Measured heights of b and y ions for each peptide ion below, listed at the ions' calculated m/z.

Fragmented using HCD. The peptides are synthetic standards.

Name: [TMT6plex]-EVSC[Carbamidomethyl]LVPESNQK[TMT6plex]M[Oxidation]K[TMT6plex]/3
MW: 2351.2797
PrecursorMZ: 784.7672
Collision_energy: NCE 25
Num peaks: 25
359.213 245 b1
376.276 105 y1
440.788 53 y3++
458.281 210 b2
504.817 53 y4++
523.311 70 y2
545.313 70 b3
561.839 70 y5++
605.355 438 y6++
705.344 158 b4
718.403 999 y8++
767.937 123 y9++
818.428 280 b5
824.479 53 y10++
880.569 35 y3
904.494 70 y11++
915.495 140 b12++
917.496 561 b6
948.010 210 y12++
989.013 88 b13++
997.544 193 y13++
1143.592 105 b8
1209.703 18 y6
1230.624 18 b9
1435.798 123 y8

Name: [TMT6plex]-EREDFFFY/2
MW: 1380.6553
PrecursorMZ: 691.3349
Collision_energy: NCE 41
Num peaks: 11
182.081 110 y1
329.150 60 y2
359.213 70 b1
380.195 999 b4++
453.730 110 b5++
515.314 20 b2
527.264 50 b6++
644.357 30 b3
759.383 270 b4
906.452 80 b5
1053.520 40 b6

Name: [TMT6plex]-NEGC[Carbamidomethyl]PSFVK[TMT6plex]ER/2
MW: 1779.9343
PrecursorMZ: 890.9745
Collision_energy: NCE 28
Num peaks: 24
175.119 649 y1
304.162 110 y2
344.213 599 b1
473.256 729 b2
530.277 360 b3
546.324 150 y7++
626.339 50 y8++
654.850 220 y9++
661.419 160 y3
690.308 669 b4
719.372 50 y10++
739.397 190 b9++
760.488 120 y4
803.919 360 b10++
907.556 150 y5
994.588 80 y6
1021.461 200 b7
1091.641 999 y7
1120.529 150 b8
1251.672 170 y8
1308.693 769 y9
1437.736 370 y10
1477.787 70 b9
1606.830 519 b10

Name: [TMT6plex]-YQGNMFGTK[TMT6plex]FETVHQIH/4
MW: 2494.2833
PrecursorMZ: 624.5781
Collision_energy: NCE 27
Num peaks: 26
156.077 523 y1
267.643 95 y4++
269.161 95 y2
317.177 48 y5++
393.234 48 b1
397.219 48 y3
505.756 95 y8++
509.282 48 y11+++
521.292 143 b2
534.278 143 y4
558.305 143 y12+++
578.314 143 b3
633.347 95 y5
684.385 95 y9++
692.357 999 b4
700.364 48 b14+++
734.394 143 y6
734.909 143 y10++
743.051 95 b15+++
743.400 190 b9++
763.420 951 y11++
823.397 523 b5
836.954 476 y12++
863.437 95 y7
902.474 95 y13++
1010.505 95 y8

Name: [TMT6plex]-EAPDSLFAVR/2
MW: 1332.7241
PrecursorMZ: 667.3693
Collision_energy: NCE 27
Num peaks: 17
175.119 819 y1
274.187 40 y2
345.224 60 y3
359.213 739 b1
430.250 719 b2
488.267 10 y9++
492.293 40 y4
605.377 20 y5
642.330 999 b4
692.409 959 y6
729.362 70 b5
842.446 150 b6
904.489 250 y8
975.526 200 y9
989.514 100 b7
1060.551 140 b8
1159.620 150 b9

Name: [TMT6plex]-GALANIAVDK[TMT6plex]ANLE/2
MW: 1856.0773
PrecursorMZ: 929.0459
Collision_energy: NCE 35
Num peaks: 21
287.192 250 b1
358.229 749 b2
471.313 639 b3
542.350 539 b4
656.393 959 b5
706.437 529 b10++
741.956 370 b11++
769.477 480 b6
798.977 999 b12++
803.482 839 y5
840.514 450 b7
855.519 370 b13++
918.509 300 y6
939.582 250 b8
1017.578 150 y7
1054.609 619 b9
1088.615 400 y8
1201.699 140 y9
1315.742 170 y10
1386.779 70 y11
1499.863 40 y12

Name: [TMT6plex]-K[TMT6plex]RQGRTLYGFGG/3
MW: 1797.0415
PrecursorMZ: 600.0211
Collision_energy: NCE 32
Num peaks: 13
133.061 999 y2
280.129 468 y3
294.218 219 b1++
337.151 94 y4
372.268 718 b2++
436.298 125 b3++
464.808 187 b4++
500.214 156 y5
542.859 219 b5++
759.967 250 b9++
833.501 219 b10++
927.468 219 y9
1055.527 375 y10

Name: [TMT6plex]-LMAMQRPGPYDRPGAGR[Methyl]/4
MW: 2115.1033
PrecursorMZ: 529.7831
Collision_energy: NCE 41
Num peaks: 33
189.135 280 y1
236.137 180 y5++
246.156 30 y2
314.188 559 y6++
317.193 80 y3
334.842 30 y9+++
343.254 290 b1
371.701 30 y7++
374.215 300 y4
386.200 30 y11+++
453.233 30 y8++
471.267 999 y5
474.295 300 b2
480.770 140 b6++
480.920 30 y13+++
501.759 120 y9++
530.270 330 y10++
545.332 589 b3
548.279 70 y15+++
549.288 70 b12+++
557.807 430 b8++
578.797 969 y11++
591.959 160 y16+++
600.646 30 b14+++
627.369 70 y6
643.333 60 b16+++
676.372 250 b4
687.865 50 b10++
745.378 260 b11++
786.397 30 y14++
804.431 170 b5
821.915 30 y15++
887.435 30 y16++

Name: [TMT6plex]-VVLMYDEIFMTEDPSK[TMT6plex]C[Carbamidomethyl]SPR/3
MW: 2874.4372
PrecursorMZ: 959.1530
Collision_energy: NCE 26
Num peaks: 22
272.172 10 y2
329.239 70 b1
428.307 30 b2
530.792 999 y7++
541.391 30 b3
588.306 60 y8++
672.432 40 b4
703.351 20 y10++
835.495 10 b5
842.405 20 y12++
898.947 20 y13++
950.522 60 b6
963.469 60 y14++
1060.577 40 y7
1079.564 30 b7
1102.514 30 y16++
1168.034 20 y17++
1175.604 10 y8
1192.649 30 b8
1274.110 30 y19++
1304.647 10 y9
1815.875 40 b13

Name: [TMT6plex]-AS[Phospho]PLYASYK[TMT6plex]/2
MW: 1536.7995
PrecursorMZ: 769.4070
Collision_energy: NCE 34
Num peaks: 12
301.207 859 b1
376.276 809 y1
468.206 509 b2
539.339 430 y2
626.371 689 y3
678.343 130 b4
697.408 669 y4
841.406 90 b5
860.472 400 y5
912.443 30 b6
973.556 80 y6
1070.608 999 y7

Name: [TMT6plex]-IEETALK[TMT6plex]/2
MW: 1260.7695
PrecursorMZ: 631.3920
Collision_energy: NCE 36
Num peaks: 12
343.254 749 b1
376.276 929 y1
472.297 659 b2
489.360 480 y2
560.397 480 y3
601.339 519 b3
661.445 639 y4
702.387 460 b4
773.424 749 b5
790.487 450 y5
886.508 559 b6
919.530 999 y6

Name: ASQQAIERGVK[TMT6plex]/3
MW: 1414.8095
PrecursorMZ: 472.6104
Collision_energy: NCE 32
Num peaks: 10
159.076 130 b2
344.737 140 y4++
376.276 210 y1
409.258 210 y5++
465.800 430 y6++
501.319 999 y7++
532.366 50 y3
565.348 969 y8++
629.377 589 y9++
672.893 150 y10++